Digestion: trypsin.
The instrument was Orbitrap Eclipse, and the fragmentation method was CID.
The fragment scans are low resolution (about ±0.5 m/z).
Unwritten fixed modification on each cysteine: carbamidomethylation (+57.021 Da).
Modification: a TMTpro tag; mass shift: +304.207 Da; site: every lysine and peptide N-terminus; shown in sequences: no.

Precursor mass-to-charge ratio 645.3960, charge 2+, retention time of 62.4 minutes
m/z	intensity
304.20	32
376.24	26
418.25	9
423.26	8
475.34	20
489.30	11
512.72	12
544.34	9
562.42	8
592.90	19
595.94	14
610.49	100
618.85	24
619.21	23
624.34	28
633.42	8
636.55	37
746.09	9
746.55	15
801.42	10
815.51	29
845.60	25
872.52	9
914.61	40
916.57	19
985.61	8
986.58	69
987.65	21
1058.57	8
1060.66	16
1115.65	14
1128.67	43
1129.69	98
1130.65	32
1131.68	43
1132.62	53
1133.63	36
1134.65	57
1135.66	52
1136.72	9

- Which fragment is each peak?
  {"815.51": "y8", "914.61": "y9 +V", "376.24": "b1 +A", "475.34": "b2 +V", "562.42": "b3 +S", "633.42": "b4 +A", "746.55": "b5 +L", "845.60": "b6 +V", "916.57": "b7 +A", "987.65": "b8 +A", "1115.65": "b9 +Q", "544.34": "y5 or b3-H2O", "636.55": "precursor-H2O^2"}

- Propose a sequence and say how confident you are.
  {"AVSALVAAQR": "99%"}